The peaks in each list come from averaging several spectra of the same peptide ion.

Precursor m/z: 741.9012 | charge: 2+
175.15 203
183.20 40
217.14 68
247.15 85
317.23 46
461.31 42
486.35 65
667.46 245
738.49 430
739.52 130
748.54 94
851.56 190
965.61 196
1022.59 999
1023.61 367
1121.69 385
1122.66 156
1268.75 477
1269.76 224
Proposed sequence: TIFVGNLAYSIER
Match confidence: 0.99
Share of listed intensity explained: 93% | Cleavages seen: 8 of 12
Annotated peaks: {"1022.59": "y9", "1268.75": "y11", "738.49": "y6", "1121.69": "y10", "1023.61": "y9 isotope", "667.46": "y5", "1269.76": "y11 isotope", "175.15": "y1", "965.61": "y8", "851.56": "y7", "1122.66": "y10 isotope", "739.52": "y6 isotope", "486.35": "y4-18", "461.31": "b4"}

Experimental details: The sample is from Zea mays. Fragmentation used: HCD. The fragment scans are low resolution (about ±0.5 m/z).